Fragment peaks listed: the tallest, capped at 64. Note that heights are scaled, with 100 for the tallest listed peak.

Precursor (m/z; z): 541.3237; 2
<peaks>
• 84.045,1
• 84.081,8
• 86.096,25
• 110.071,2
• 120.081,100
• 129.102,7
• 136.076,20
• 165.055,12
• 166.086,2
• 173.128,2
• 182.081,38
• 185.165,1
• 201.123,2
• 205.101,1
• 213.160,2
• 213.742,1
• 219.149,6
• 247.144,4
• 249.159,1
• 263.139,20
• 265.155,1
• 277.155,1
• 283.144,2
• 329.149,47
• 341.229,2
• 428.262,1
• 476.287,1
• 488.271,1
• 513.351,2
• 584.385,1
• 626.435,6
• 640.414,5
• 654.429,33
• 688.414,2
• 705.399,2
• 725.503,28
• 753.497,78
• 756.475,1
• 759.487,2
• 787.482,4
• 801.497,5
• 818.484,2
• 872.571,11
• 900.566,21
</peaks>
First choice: IARSLLVFY, 99%
Formula: C53H84N12O12; Matched intensity: 83%; Species: Homo sapiens; Observed mass: 1080.633 Da; Stretches of unproven order: I1-R3
Ion assignments: 86.10 = L/I immonium | 120.08 = F immonium | 136.08 = Y immonium | 173.13 = int(SL-CO) | 182.08 = y1 | 185.17 = int(LV-CO) | 201.12 = int(SL) | 213.16 = int(LV) | 219.15 = int(VF-CO) | 247.14 = int(VF) | 329.15 = y2 | 341.23 = b3 | 428.26 = b4 | 626.44 = a6 | 654.43 = b6 | 725.50 = a7 | 753.50 = b7 | 872.57 = a8 | 900.57 = b8

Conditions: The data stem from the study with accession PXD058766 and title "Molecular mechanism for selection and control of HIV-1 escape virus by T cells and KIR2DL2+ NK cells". The study's record names Homo sapiens and Human immunodeficiency virus 1. Sample conditions: strain: CD4.221-C*12:02; material: B lymphoblastoid cells; treatment: HIV-1 NL4-3 PolV472A infection; genotype: virus Pol V472A mutant; time: 3 days post infection; extract: HLA class I peptides (W6/32 immunoprecipitation); fraction: even fraction pool. Note that the peptides were measured with no protease digestion. Note that the instrument was Q Exactive HF.